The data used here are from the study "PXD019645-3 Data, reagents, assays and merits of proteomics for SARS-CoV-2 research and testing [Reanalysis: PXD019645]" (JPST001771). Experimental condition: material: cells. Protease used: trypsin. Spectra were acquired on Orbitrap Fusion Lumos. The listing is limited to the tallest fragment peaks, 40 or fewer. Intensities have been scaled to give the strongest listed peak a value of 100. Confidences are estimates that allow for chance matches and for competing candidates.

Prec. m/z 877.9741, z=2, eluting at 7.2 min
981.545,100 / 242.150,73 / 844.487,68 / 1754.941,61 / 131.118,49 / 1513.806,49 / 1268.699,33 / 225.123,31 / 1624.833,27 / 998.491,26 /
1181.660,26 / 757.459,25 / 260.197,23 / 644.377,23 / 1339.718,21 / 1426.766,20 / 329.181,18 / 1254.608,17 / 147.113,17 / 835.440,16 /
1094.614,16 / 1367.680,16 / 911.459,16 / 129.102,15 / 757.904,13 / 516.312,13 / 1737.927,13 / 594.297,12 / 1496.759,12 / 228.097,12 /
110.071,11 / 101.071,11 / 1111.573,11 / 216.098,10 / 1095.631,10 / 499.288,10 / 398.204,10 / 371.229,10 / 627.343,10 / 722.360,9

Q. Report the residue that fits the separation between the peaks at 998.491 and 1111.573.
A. Observed 113.082, residue mass 113.084, matched to leucine or isoleucine (L/I).

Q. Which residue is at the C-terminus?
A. Residue: lysine (K).

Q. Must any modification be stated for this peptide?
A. No modifications to list.

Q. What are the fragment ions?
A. [(147.113, "y1"), (260.197, "y2"), (516.312, "y4"), (644.377, "y5"), (757.459, "y6"), (844.487, "y7"), (981.545, "y8"), (1181.660, "y10"), (1268.699, "y11"), (1339.718, "y12"), (1426.766, "y13"), (1513.806, "y14"), (242.150, "b2"), (329.181, "b3"), (911.459, "b9"), (998.491, "b10"), (1111.573, "b11"), (1367.680, "b13"), (129.102, "y1-H2O"), (371.229, "y3-NH3"), (499.288, "y4-NH3"), (627.343, "y5-NH3"), (1496.759, "y14-NH3"), (1624.833, "y15-NH3"), (225.123, "b2-NH3"), (398.204, "b4-H2O"), (1754.941, "prec"), (216.098, "QS internal"), (101.071, "immonium Q"), (110.071, "immonium H")]

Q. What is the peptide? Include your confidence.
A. LQSSASSIHSLQQQLK, probability 0.99

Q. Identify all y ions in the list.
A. y1, y2, y4, y5, y6, y7, y8, y10, y11, y12, y13 and y14.